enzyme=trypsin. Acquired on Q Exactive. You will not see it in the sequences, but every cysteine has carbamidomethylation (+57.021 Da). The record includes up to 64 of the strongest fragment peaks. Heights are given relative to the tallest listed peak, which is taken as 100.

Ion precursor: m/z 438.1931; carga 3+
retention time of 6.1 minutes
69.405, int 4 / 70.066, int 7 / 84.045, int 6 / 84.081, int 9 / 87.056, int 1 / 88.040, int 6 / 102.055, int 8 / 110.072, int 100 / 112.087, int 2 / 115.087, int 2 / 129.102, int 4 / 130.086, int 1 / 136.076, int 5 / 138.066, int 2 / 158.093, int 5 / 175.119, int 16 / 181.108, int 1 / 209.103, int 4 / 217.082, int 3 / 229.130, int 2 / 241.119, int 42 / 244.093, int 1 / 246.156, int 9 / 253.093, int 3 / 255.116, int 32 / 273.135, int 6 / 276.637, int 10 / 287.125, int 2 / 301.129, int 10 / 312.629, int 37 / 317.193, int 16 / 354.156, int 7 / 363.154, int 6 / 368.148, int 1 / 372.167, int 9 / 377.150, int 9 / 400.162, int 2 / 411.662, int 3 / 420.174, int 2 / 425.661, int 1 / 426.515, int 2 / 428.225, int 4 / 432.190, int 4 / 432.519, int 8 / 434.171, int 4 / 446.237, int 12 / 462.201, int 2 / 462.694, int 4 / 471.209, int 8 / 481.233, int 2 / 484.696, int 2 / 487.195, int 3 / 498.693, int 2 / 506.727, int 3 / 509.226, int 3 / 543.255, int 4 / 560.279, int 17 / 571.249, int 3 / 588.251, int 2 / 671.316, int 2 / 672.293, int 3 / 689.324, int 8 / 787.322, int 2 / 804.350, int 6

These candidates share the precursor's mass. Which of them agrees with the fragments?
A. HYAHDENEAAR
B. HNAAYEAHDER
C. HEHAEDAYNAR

Option A. Matched b and y ions per candidate: 18 for A, 2 for B and 3 for C.

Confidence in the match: 99%
Annotation:
175.119 y1
246.156 y2
317.193 y3
446.237 y4
560.279 y5
689.324 y6
804.350 y7
471.209 y8(2+)
506.727 y9(2+)
588.251 y10(2+)
301.129 b2
372.167 b3
509.226 b4
255.116 b4(2+)
312.629 b5(2+)
377.150 b6(2+)
434.171 b7(2+)
498.693 b8(2+)
158.093 y1-NH3
229.130 y2-NH3
428.225 y4-H2O
543.255 y5-NH3
671.316 y6-H2O
672.293 y6-NH3
787.322 y7-NH3
462.201 y8-H2O(2+)
462.694 y8-NH3(2+)
354.156 b3-H2O
368.148 b6-H2O(2+)
425.661 b7-NH3(2+)
273.135 a2
481.233 a4
432.190 precursor-H2O(3+)
432.519 precursor-NH3(3+)
181.108 int(AH-CO)
209.103 int(AH)
244.093 int(EN)
253.093 int(HD)
487.195 int(YAHD)
84.045 immonium E-H2O
87.056 immonium N
88.040 immonium D
102.055 immonium E
110.072 immonium H
112.087 immonium R-NH3
136.076 immonium Y